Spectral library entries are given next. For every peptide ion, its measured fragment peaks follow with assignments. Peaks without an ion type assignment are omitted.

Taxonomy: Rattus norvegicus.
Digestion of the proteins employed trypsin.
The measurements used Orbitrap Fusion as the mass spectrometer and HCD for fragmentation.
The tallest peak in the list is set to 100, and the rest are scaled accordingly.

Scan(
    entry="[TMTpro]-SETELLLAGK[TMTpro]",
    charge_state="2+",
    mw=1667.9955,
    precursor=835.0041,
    peaks={977.547: (100, "b6"), 864.463: (98, "b5"), 508.341: (84, "y2"), 751.379: (70, "b4"), 579.379: (67, "y3"), 451.320: (65, "y1"), 1090.632: (49, "b7"), 692.463: (45, "y4"), 305.214: (37, "tag ion"), 805.547: (30, "y5"), 392.246: (30, "b1"), 1161.668: (23, "b8"), 521.289: (21, "b2"), 723.384: (17, "a4"), 826.000: (16, "parent-H2O++"), 949.551: (15, "a6"), 622.336: (13, "b3"), 918.630: (13, "y6"), 594.342: (7, "a3"), 1218.691: (7, "b9"), 1148.716: (6, "y8"), 846.451: (5, "b5-H2O")}
)
Confidence in the match: 0.99

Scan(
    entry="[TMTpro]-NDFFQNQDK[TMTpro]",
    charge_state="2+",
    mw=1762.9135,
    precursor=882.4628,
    peaks={451.320: (100, "y1"), 534.284: (67, "b2"), 305.215: (50, "tag ion"), 419.257: (31, "b1"), 828.422: (27, "b4"), 681.352: (26, "b3"), 808.448: (23, "y4"), 956.478: (19, "b5"), 566.346: (19, "y2"), 1313.608: (13, "b8"), 1083.572: (11, "y6"), 1070.523: (11, "b6"), 653.357: (11, "a3"), 936.506: (10, "y5"), 800.427: (10, "a4"), 694.405: (9, "y3"), 1230.641: (9, "y7"), 120.081: (8, "immonium F"), 1198.583: (7, "b7"), 928.484: (7, "a5"), 391.262: (6, "a1")}
)
Confidence in the match: 0.99

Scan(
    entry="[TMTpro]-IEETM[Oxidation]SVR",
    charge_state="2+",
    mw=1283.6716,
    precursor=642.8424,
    peaks={610.844: (100, "parent-CH4SO++"), 175.119: (24, "y1"), 547.341: (10, "b2"), 418.298: (10, "b1"), 545.304: (9, "y5-CH4SO"), 676.383: (8, "b3"), 305.214: (7, "tag ion"), 777.431: (6, "b4"), 390.304: (6, "a1"), 674.346: (5, "y6-CH4SO"), 158.092: (5, "y1-NH3"), 803.389: (4, "y7-CH4SO"), 361.219: (4, "y3"), 274.187: (4, "y2"), 257.161: (4, "y2-NH3"), 947.500: (4, "b6-CH4SO"), 344.193: (3, "y3-NH3"), 860.468: (2, "b5-CH4SO"), 648.388: (2, "a3"), 749.436: (2, "a4"), 633.837: (2, "parent-H2O++"), 867.386: (2, "y7"), 444.256: (2, "y4-CH4SO"), 609.302: (2, "y5"), 759.420: (2, "b4-H2O")}
)
Confidence in the match: 0.99

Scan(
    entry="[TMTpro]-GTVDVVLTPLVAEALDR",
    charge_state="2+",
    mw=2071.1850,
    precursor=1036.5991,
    peaks={677.378: (100, "b4"), 175.119: (90, "y1"), 776.447: (50, "b5"), 875.515: (39, "b6"), 305.214: (38, "tag ion"), 988.598: (27, "b7"), 474.267: (26, "y4"), 463.283: (23, "b2"), 983.551: (20, "y9"), 1197.682: (18, "y11"), 1395.817: (18, "y13"), 562.351: (17, "b3"), 362.236: (15, "b1"), 1089.647: (15, "b8"), 310.212: (13, "int PLV"), 1028.089: (13, "parent-NH3++"), 1084.598: (13, "y10"), 748.454: (11, "a5")}
)
Confidence in the match: 0.99

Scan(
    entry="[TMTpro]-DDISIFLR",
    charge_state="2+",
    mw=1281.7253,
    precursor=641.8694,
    peaks={175.119: (100, "y1"), 748.471: (97, "y6"), 863.498: (64, "y7"), 735.384: (43, "b4"), 535.268: (36, "b2"), 120.081: (31, "immonium F"), 717.373: (26, "b4-H2O"), 848.468: (23, "b5"), 418.245: (20, "y3-NH3"), 271.176: (19, "y2-NH3"), 233.165: (15, "int IF-CO"), 158.092: (15, "y1-NH3"), 648.352: (15, "b3"), 261.160: (14, "int IF"), 435.271: (13, "y3"), 420.241: (13, "b1"), 995.536: (12, "b6"), 830.457: (12, "b5-H2O"), 635.387: (10, "y5"), 288.203: (10, "y2"), 820.473: (9, "a5"), 548.355: (8, "y4"), 348.191: (7, "int SIF"), 201.123: (7, "int IS"), 305.214: (5, "tag ion"), 730.460: (4, "y6-H2O"), 632.864: (4, "parent-H2O++"), 461.276: (4, "int ISIF"), 316.150: (4, "int DIS"), 967.540: (4, "a6"), 845.487: (4, "y7-H2O"), 846.473: (3, "y7-NH3"), 298.140: (3, "int DIS-H2O"), 707.389: (3, "a4"), 157.108: (3, "y1-H2O")}
)
Confidence in the match: 0.99